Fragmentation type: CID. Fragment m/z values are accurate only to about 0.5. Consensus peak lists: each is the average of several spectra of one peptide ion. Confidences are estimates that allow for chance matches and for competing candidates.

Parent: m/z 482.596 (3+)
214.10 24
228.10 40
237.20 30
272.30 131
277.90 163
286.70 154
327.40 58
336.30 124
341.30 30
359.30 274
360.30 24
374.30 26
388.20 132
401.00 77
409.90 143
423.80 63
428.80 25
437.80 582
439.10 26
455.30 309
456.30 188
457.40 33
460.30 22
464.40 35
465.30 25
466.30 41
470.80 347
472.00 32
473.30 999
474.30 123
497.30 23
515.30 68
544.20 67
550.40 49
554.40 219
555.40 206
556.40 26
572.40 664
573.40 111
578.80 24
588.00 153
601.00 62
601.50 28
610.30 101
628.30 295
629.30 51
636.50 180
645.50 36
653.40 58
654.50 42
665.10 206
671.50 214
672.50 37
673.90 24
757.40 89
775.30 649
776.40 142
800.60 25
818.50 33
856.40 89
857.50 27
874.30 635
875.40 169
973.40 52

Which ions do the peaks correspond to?
  272.30 y2
  359.30 y3
  473.30 y4
  572.40 y5
  286.70 y5^2
  671.50 y6
  336.30 y6^2
  818.50 y7
  409.90 y7^2
  466.30 y8^2
  645.50 y12^2
  673.90 y13^2
  228.10 b3
  515.30 b6
  628.30 b7
  775.30 b8
  388.20 b8^2
  874.30 b9
  437.80 b9^2
  588.00 b12^2
  341.30 y3-H2O
  455.30 y4-H2O
  554.40 y5-H2O
  653.40 y6-H2O
  665.10 y13-H2O^2
  497.30 b6-H2O
  757.40 b8-H2O
  610.30 y11^2 or b7-H2O
  636.50 b13^2 or y12-H2O^2
  360.30 y3+i
  474.30 y4+i
  573.40 y5+i
  629.30 b7+i
  672.50 y6+i
  776.40 b8+i
  875.40 b9+i

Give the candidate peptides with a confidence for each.
1. VGATGEIFVVNSPR: 99%